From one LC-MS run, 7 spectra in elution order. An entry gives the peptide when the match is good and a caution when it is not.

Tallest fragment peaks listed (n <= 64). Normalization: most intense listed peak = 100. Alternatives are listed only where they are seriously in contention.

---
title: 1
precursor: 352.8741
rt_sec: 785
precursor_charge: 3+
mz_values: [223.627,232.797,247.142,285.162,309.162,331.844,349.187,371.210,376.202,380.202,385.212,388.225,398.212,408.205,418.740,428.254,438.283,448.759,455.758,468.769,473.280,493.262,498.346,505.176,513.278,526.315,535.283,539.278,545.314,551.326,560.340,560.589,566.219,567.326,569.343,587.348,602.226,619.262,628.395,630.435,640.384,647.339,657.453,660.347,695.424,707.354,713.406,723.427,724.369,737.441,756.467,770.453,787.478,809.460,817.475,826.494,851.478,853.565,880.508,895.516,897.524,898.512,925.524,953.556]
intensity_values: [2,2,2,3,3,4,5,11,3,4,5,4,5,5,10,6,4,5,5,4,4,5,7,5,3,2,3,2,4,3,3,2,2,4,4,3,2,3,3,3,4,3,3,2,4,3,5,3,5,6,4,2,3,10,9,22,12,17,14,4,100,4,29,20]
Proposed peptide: no confident match

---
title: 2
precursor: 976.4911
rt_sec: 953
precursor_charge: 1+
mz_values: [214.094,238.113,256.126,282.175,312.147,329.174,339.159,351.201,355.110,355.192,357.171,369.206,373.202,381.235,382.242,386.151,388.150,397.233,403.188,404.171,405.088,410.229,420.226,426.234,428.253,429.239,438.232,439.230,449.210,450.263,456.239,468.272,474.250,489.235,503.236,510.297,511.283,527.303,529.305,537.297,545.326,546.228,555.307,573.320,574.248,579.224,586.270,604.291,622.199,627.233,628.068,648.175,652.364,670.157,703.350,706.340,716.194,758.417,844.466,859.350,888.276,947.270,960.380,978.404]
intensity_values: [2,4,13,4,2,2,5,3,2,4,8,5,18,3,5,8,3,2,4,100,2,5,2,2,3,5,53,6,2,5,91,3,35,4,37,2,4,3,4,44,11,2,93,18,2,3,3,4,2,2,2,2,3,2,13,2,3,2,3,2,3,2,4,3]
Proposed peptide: SSVVTVPSSN (prob. 0.95)
Mods: none; Calculated mass: 975.4873 Da; Error: -3.5 ppm; Cleavages seen: 4 of 9; Protein's organism: Homo sapiens
Fragment assignments: y4 at 404.171, y5 at 503.236, y6 at 604.291, y7 at 703.350, b4 at 373.202, b5 at 474.250, b6 at 573.320, y6-H2O at 586.270, b5-H2O at 456.239, b6-H2O at 555.307, b7-H2O at 652.364, a6 at 545.326, internal VTVP at 397.233

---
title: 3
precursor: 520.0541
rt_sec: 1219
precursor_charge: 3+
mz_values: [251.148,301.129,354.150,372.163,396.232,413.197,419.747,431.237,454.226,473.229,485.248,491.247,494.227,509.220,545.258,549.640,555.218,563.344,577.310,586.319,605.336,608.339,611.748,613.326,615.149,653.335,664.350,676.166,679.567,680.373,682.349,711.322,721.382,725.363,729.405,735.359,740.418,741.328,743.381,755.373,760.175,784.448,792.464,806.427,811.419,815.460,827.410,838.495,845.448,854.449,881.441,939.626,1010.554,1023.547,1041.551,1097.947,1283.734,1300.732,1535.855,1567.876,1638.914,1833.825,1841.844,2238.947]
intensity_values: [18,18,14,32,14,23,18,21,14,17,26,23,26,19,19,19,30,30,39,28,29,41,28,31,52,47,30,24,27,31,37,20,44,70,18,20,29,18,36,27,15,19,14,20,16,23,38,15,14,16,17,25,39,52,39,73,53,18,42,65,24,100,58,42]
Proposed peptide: no confident match

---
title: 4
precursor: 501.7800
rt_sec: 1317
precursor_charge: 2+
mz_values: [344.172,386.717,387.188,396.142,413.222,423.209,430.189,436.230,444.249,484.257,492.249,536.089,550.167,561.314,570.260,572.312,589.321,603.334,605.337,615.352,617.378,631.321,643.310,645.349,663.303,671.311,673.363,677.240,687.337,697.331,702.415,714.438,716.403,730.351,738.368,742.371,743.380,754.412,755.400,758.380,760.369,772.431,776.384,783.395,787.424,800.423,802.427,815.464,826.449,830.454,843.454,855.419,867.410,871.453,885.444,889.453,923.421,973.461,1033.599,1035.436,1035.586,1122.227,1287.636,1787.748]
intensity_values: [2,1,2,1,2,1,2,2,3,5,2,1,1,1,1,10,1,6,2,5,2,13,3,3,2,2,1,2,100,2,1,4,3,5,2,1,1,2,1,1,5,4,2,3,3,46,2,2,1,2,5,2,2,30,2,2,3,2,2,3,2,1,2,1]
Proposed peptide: TRVSQDIAL (prob. 0.75)
Fragment assignments: b4 at 444.249, b5 at 572.312, b6 at 687.337, b6++ at 344.172, b7 at 800.423, b8 at 871.453, b8++ at 436.230, b7-NH3 at 783.395, a7 at 772.431, a8 at 843.454, internal VSQD at 430.189

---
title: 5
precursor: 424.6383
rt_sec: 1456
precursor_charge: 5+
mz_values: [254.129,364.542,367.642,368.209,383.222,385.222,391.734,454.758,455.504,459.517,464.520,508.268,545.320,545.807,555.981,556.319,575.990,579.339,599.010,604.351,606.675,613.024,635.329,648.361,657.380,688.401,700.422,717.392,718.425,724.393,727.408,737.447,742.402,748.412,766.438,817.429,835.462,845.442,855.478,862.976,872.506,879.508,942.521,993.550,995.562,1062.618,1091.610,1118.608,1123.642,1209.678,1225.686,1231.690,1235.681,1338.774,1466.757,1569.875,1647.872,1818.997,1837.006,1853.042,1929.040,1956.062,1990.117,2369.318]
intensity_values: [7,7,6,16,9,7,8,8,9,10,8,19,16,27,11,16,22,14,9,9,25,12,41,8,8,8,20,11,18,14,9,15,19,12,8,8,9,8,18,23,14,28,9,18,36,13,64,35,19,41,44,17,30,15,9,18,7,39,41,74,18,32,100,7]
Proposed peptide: no confident match

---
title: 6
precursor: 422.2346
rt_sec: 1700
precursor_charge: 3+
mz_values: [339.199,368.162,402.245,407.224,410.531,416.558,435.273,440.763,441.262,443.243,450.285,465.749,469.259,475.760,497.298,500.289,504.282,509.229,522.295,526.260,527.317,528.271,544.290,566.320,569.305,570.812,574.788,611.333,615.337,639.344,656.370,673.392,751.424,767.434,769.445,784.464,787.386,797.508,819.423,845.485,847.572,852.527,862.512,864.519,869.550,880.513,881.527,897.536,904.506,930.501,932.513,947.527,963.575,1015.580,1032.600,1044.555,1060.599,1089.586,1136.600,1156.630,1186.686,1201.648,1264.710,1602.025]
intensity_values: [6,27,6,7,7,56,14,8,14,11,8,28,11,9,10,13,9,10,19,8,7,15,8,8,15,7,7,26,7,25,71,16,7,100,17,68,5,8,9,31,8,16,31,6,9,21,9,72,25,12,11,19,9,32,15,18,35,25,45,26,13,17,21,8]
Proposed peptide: KERELKIYW (prob. 0.85)
Mods: none; Calculated mass: 1263.6976 Da; Error: -12.3 ppm; Cleavages seen: 6 of 8; Protein's organism: Homo sapiens
Fragment assignments: y2 at 368.162, y7++ at 504.282, y8 at 1136.600, b5 at 656.370, b6 at 784.464, b7 at 897.536, b8 at 1060.599, b4-NH3 at 526.260, b5-NH3 at 639.344, b6-NH3 at 767.434, b7-NH3 at 880.513, b7-NH3++ at 440.763, b8-NH3++ at 522.295, a7 at 869.550, a8 at 1032.600, parent-NH3+++ at 416.558, parent at 1264.710, internal EREL at 528.271, b7-NH3 isotope at 881.527

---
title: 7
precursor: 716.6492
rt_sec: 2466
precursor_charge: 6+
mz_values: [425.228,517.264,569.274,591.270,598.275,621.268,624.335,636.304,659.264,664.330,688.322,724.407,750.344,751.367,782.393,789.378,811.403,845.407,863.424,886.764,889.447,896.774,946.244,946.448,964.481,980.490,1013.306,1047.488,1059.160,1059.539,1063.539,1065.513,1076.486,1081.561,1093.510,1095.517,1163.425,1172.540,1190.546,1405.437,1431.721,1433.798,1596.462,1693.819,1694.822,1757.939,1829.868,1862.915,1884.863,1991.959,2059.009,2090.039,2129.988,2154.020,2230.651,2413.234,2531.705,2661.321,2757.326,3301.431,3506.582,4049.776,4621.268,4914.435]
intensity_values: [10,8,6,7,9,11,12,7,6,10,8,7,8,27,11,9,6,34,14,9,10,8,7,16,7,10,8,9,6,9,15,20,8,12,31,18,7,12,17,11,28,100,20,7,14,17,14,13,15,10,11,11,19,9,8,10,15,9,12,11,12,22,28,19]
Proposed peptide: no peptide assigned

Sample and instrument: Species of origin: Homo sapiens. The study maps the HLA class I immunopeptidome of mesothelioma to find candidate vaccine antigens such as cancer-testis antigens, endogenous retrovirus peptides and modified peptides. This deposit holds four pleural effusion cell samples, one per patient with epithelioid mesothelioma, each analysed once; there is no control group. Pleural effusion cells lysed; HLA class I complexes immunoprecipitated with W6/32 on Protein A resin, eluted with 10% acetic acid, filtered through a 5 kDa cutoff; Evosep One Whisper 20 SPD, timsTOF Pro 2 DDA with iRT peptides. Experimental condition: material: pleural effusion cells; clinical group: epithelioid malignant pleural mesothelioma; extract: HLA class I peptides (W6/32 immunoprecipitation). There was no protease digestion in this experiment. These spectra were measured on Bruker Daltonics timsTOF series.